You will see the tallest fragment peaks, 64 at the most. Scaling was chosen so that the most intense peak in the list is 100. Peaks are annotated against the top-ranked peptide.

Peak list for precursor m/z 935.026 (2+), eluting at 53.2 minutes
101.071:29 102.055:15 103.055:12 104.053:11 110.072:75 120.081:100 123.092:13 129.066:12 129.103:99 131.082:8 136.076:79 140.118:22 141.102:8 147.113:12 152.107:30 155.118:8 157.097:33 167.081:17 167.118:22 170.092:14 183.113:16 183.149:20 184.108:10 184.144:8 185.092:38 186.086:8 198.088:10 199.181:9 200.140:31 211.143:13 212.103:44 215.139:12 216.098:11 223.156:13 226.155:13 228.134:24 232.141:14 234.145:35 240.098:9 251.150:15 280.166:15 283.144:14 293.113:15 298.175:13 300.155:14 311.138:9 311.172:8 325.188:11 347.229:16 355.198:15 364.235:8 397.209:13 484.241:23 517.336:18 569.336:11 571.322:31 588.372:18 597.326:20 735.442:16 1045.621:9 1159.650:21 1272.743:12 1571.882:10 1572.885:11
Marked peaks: 102.055 (immonium E); 120.081 (immonium F); 129.103 (y1-H2O); 147.113 (y1); 157.097 (a2); 167.081 (b2-H2O); 185.092 (b2); 234.145 (y2); 280.166 (b3-H2O); 298.175 (b3); 300.155 (IGE internal); 347.229 (y3); 355.198 (b4); 397.209 (PIGE internal); 484.241 (b5); 517.336 (y5); 571.322 (y10-H2O++); 588.372 (y6); 597.326 (b6); 735.442 (y7); 1159.650 (y10); 1272.743 (y11); 1571.882 (y14); 1572.885 (y14 13C)
Assignment: SPIGELINNK(+68.03)FAGLISK (confidence 99%)
Modifications: crotonylation on K10 | Bonds covered: 12 of 16 | Species: Escherichia coli | Precursor neutral mass: 1868.037 Da | Order taken from the database: S1-P2, N8-K10, G13-L14

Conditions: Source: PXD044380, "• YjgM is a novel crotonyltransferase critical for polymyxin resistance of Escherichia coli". Sampled organism(s): Escherichia coli. Conditions of this sample: material: whole-cell protein; genotype: wild type; extract: crotonyl-lysine peptide enrichment. Protease: trypsin. Acquired on Q Exactive with HCD.